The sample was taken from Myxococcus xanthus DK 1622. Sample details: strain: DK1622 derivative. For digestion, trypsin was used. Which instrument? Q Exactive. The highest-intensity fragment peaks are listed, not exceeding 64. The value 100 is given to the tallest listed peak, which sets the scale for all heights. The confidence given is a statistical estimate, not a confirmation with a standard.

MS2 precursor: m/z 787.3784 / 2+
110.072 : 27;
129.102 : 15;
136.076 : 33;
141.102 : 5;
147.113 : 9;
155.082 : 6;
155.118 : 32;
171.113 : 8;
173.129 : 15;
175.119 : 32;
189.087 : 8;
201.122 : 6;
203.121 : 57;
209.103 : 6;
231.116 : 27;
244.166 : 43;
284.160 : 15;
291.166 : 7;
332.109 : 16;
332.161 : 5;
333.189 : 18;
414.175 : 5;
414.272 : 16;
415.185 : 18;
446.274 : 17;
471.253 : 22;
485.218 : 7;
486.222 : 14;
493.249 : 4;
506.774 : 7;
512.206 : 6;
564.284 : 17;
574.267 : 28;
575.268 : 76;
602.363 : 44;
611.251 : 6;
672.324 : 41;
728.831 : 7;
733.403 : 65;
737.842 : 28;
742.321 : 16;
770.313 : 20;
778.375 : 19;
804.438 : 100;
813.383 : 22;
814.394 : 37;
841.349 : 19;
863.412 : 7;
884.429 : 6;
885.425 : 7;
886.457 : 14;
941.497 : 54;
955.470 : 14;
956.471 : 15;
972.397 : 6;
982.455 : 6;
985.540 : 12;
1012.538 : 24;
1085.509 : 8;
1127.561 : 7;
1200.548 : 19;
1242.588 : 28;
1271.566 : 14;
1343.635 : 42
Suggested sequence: VMTDDAHAMGVLGTR
Match probability: 0.99
Modifications: none; Calculated mass: 1572.7388 Da; Precursor error: +2.2 ppm; Share of listed intensity explained: 58%; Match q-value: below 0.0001; Protein match: Aminotransferase, class II (MXAN_3748, Q1D5Z3); Position in protein: 205-219; Order taken from the database: G10-V11, G13-T14
Peak labels: 175.119: y1, 333.189: y3, 446.274: y4, 602.363: y6, 733.403: y7, 804.438: y8, 941.497: y9, 471.253: y9^2+, 1012.538: y10, 506.774: y10^2+, 1127.561: y11, 564.284: y11^2+, 1242.588: y12, 1343.635: y13, 672.324: y13^2+, 737.842: y14^2+, 231.116: b2, 332.161: b3, 770.313: b7, 841.349: b8, 972.397: b9, 728.831: y14-H2O^2+, 203.121: a2, 742.321: a7, 778.375: precursor-H2O^2+, 171.113: internal LG, 209.103: internal AH, 332.109: internal TDD, 110.072: immonium H